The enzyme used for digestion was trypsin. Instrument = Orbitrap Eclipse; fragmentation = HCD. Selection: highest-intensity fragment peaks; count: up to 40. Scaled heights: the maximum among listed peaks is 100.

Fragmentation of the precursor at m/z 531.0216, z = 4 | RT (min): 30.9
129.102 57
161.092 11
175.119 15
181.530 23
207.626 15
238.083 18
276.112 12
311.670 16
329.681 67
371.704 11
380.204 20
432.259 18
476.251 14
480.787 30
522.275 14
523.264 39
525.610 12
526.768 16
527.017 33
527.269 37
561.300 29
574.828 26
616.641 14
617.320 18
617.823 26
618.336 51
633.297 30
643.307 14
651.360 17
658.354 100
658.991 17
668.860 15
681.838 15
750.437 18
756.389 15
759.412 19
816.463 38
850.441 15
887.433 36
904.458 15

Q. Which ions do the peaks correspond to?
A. {"y1": 175.119, "y3": 432.259, "y4": 561.300, "y5": 658.354, "y5^2": 329.681, "y6": 759.412, "y6^2": 380.204, "y10^2": 617.823, "b5": 643.307, "b6": 756.389, "b7": 887.433, "b10^2": 617.320, "b11^2": 681.838, "y3-18^2": 207.626, "p-17^4": 526.768, "internal KAFE": 476.251, "p-17^4 iso1": 527.017, "p-17^4 iso2": 527.269}

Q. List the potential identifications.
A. KQQEELMKAFETPEEKR
Conf.: 0.99
Next best: none close

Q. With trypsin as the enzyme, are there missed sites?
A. Cleavage did not occur after K1, K8 and K16; the total is 3.

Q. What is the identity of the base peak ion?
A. The peak at m/z 658.354 belongs to y5, i.e. the last 5 residues (PEEKR), charge 1+.